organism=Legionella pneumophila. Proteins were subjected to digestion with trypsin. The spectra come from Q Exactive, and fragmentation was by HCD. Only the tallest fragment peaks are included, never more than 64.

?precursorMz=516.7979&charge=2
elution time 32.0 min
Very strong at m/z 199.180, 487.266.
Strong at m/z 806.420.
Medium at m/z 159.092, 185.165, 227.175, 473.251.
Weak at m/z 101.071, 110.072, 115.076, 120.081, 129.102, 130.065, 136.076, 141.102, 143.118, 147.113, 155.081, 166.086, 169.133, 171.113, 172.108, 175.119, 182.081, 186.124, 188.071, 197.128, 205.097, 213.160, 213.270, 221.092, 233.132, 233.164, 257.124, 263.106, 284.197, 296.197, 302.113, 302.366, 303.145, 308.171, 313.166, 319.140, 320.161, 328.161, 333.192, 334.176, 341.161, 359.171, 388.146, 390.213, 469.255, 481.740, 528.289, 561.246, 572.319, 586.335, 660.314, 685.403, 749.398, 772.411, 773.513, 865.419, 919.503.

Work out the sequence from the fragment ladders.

With a charge of 2+, the precursor at m/z 516.7979 amounts to 1031.581 Da as a neutral molecule.

y ions: C-terminus first, starting mass water plus a proton (19.018):
y1 147.113: +128.095 = K
y2 333.192: +186.079 = W
y3 390.213: +57.021 = G
y4 487.266: +97.053 = P
y5 586.335: +99.069 = V
y6 749.398: +163.063 = Y
y7 806.420: +57.022 = G
y8 919.503: +113.083 = L/I
From the last y ion to the intact peptide (MH+): 113.09 = L/I

From a start of one proton (1.007), the b ions read from the N-terminal end:
b2 227.175: +226.168 = a mass that would fit L/I + L/I
b3 284.197: +57.022 = G

Peptide match IIGYVPGWK; calc. mass 1031.580 Da. The masses do not tell L from I, so that choice is not read from the ladders.

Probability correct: 99%
Labelled peaks:
147.11 → y1+
333.19 → y2+
390.21 → y3+
487.27 → y4+
586.34 → y5+
749.40 → y6+
806.42 → y7+
919.50 → y8+
227.18 → b2+
284.20 → b3+
129.10 → y1-H2O+
469.26 → y4-H2O+
199.18 → a2+
143.12 → int IG-CO
155.08 → int PG
169.13 → int VP-CO
171.11 → int IG
197.13 → int VP
221.09 → int GY
320.16 → int GYV
334.18 → int IGY
341.16 → int PGW
136.08 → imm Y
159.09 → imm W